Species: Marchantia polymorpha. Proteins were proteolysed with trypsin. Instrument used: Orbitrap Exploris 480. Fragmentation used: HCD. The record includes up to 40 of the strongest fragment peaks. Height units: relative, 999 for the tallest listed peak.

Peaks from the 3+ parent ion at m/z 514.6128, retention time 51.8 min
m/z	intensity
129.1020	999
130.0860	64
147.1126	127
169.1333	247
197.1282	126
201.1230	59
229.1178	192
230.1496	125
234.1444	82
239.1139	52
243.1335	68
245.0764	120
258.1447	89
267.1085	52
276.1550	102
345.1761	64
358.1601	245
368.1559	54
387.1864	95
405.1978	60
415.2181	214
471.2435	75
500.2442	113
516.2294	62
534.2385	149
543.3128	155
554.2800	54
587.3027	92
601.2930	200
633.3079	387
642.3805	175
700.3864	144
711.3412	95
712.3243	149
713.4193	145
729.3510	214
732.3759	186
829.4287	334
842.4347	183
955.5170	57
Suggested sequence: TKLDELIQTHESK
Posterior probability: 90%
Next best: nothing close
Theoretical neutral mass: 1540.8097 Da
Intensity explained: 50%
Backbone bonds with an ion: 8 of 12
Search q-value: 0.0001
Observed mass: 1540.817 Da
Ion assignments:
129.1020,y1-H2O
130.0860,y1-NH3
147.1126,y1
230.1496,b2
234.1444,y2
345.1761,y3-H2O
358.1601,LDE internal
368.1559,THE internal
471.2435,LDEL internal
500.2442,y4
587.3027,b5
601.2930,y5
700.3864,b6
711.3412,y6-H2O
712.3243,y6-NH3
729.3510,y6
842.4347,y7
955.5170,y8